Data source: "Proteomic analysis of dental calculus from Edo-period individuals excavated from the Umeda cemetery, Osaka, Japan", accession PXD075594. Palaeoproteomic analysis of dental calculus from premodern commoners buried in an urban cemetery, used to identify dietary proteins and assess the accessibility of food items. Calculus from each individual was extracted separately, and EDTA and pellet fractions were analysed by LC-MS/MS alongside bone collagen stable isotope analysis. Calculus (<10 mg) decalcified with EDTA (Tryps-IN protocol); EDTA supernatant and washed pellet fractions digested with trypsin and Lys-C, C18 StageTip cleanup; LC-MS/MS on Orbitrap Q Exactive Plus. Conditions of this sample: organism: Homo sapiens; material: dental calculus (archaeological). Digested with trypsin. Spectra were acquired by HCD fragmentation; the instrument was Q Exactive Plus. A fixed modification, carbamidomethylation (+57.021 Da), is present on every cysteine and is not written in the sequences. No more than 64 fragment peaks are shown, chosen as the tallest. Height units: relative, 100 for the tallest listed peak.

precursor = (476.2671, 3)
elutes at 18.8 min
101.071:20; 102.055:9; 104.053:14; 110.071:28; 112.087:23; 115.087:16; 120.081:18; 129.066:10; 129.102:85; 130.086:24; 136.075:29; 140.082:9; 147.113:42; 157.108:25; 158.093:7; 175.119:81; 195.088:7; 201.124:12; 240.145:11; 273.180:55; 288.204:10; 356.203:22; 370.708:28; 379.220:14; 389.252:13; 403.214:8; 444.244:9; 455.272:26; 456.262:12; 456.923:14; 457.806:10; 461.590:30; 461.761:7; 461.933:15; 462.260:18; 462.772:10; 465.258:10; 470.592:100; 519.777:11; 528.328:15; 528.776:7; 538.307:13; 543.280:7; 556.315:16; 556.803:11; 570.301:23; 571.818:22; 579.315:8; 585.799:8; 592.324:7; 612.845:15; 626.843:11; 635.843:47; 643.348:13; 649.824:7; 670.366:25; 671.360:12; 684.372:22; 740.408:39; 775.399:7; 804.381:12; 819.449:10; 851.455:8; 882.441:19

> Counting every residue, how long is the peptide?
Its length is 12 residues.

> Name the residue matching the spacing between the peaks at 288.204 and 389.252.
Spacing 101.048 -> threonine (T), residue mass 101.048.

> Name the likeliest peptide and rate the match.
RQAVTNPDRTIR (confidence 0.99)

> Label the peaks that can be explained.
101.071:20 imm. Q; 102.055:9 none; 104.053:14 none; 110.071:28 none; 112.087:23 imm. R-NH3; 115.087:16 none; 120.081:18 none; 129.066:10 none; 129.102:85 none; 130.086:24 none; 136.075:29 none; 140.082:9 none; 147.113:42 none; 157.108:25 y1-H2O; 158.093:7 y1-NH3; 175.119:81 y1; 195.088:7 none; 201.124:12 internal VT; 240.145:11 none; 273.180:55 y4++; 288.204:10 y2; 356.203:22 b3; 370.708:28 y6-NH3++; 379.220:14 y6++; 389.252:13 y3; 403.214:8 none; 444.244:9 none; 455.272:26 b4; 456.262:12 none; 456.923:14 none; 457.806:10 none; 461.590:30 none; 461.761:7 none; 461.933:15 none; 462.260:18 none; 462.772:10 none; 465.258:10 none; 470.592:100 precursor-NH3+++; 519.777:11 b9++; 528.328:15 y4-NH3; 528.776:7 none; 538.307:13 b5-H2O; 543.280:7 none; 556.315:16 b5; 556.803:11 none; 570.301:23 b10++; 571.818:22 y10++; 579.315:8 none; 585.799:8 none; 592.324:7 none; 612.845:15 none; 626.843:11 b11++; 635.843:47 y11++; 643.348:13 y5-NH3; 649.824:7 none; 670.366:25 b6; 671.360:12 none; 684.372:22 none; 740.408:39 y6-NH3; 775.399:7 none; 804.381:12 none; 819.449:10 none; 851.455:8 none; 882.441:19 b8

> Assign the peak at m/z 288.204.
m/z 288.204, ion y2, the last 2 residues (IR), charge 1+.

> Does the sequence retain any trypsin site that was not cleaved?
2 altogether: after R1 and R9.

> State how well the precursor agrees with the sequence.
Theory gives m/z 476.2673; the error is then -0.4 ppm.

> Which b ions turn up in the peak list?
b3, b4, b5, b6, b8, b9, b10 and b11.